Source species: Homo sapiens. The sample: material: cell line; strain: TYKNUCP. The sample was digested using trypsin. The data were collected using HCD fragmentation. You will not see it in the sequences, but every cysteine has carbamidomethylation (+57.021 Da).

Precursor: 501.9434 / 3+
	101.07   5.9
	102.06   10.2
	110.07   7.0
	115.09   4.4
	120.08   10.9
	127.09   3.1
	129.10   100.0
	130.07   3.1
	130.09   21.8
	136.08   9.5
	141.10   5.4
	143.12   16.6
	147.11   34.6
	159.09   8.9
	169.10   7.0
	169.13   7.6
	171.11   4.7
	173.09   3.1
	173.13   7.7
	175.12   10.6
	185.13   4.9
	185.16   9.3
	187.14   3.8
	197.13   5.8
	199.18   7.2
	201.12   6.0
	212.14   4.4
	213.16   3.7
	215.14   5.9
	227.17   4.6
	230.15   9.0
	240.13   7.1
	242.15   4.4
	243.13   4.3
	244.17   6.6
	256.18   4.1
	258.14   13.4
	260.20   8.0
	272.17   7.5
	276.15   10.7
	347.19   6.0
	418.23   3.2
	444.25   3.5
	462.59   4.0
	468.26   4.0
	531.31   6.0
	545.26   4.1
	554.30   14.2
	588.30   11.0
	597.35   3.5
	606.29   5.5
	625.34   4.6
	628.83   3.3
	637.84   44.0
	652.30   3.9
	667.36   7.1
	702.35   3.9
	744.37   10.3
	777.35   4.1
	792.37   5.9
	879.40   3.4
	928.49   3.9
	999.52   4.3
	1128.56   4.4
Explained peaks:
ion	m/z
immonium E	102.06
immonium F	120.08
y1-H2O	129.10
y1-NH3	130.09
y1	147.11
b2-H2O	212.14
b2	230.15
y2-H2O	258.14
y2	276.15
y3	347.19
y4	418.23
y12^3+	468.26
y5	531.31
y10^2+	588.30
y11-H2O^2+	628.83
y11^2+	637.84
Peptide call: TKVERFPDLAAEK
Estimated confidence: very strong
Competing matches: none in contention
Formula: C67H110N18O21; Monoisotopic mass: 1502.8093 Da; Precursor error: -0.6 ppm; Intensity explained: 50%; Backbone bonds with an ion: 8 of 12; Protein match: Coiled-coil domain-containing protein 25 (CCDC25, Q86WR0); Residues the ladder does not order: E4-D8